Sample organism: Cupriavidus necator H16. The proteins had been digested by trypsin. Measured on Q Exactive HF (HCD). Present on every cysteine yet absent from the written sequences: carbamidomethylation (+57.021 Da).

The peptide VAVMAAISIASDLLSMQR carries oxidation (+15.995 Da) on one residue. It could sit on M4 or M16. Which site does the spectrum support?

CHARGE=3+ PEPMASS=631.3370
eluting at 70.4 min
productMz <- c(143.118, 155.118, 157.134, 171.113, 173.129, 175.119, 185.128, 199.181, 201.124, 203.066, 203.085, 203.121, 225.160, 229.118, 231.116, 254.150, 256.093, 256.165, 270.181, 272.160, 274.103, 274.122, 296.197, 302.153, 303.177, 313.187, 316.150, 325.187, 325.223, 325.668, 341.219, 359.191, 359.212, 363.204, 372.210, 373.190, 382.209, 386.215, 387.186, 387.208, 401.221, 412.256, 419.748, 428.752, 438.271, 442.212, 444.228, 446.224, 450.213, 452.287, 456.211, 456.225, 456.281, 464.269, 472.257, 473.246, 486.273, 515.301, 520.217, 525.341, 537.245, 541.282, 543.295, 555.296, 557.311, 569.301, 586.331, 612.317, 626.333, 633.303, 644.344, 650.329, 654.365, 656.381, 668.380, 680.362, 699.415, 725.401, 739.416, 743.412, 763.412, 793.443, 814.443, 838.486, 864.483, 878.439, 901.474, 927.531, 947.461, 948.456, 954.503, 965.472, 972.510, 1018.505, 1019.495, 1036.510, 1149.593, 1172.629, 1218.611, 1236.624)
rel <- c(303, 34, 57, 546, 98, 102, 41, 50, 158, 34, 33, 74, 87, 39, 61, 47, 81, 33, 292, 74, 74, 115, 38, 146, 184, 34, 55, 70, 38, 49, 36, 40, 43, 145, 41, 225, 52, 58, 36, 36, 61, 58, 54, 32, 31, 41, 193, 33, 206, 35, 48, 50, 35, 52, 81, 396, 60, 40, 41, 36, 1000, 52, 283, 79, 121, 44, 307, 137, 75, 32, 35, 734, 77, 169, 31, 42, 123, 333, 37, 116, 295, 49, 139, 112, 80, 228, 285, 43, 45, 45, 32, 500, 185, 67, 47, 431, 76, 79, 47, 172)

With the modification on M16 there is a fit to y4 at 537.245, y5 at 650.329 and y8 at 965.472; with it on M4 there is not. Modification site M16, peptide VAVMAAISIASDLLSM(+15.99)QR.

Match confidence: 99%
Assignments: 143.118 a2; 157.134 internal AI-CO; 171.113 b2; 173.129 internal IS-CO; 175.119 y1; 185.128 internal AI; 201.124 internal IS; 203.066 internal SD; 203.085 internal MA; 203.121 internal VM-CO; 229.118 internal DL; 231.116 internal VM; 254.150 internal AIS-H2O; 256.093 internal ASD-H2O; 256.165 internal AAI; 270.181 b3; 272.160 internal AIS; 274.103 internal ASD; 274.122 internal MAA; 302.153 internal AVM; 303.177 y2; 316.150 internal SDL; 325.668 y5++; 359.191 internal SIAS; 373.190 internal AVMA; 382.209 y6++; 386.215 y3-CH4SO; 387.186 internal IASD; 387.208 internal MAAI; 401.221 b4; 450.213 y3; 472.257 b5; 473.246 y4-CH4SO; 515.301 a6; 520.217 y4-NH3; 537.245 y4; 543.295 b6; 586.331 y5-CH4SO; 633.303 y5-NH3; 650.329 y5; 656.381 b7; 699.415 y6-CH4SO; 725.401 b8-H2O; 743.412 b8; 763.412 y6; 814.443 y7-CH4SO; 838.486 b9-H2O; 878.439 y7; 901.474 y8-CH4SO; 927.531 b10; 947.461 y8-H2O; 948.456 y8-H2O M+1; 965.472 y8; 972.510 y9-CH4SO; 1018.505 y9-H2O; 1036.510 y9; 1149.593 y10; 1172.629 y11-CH4SO; 1218.611 y11-H2O; 1236.624 y11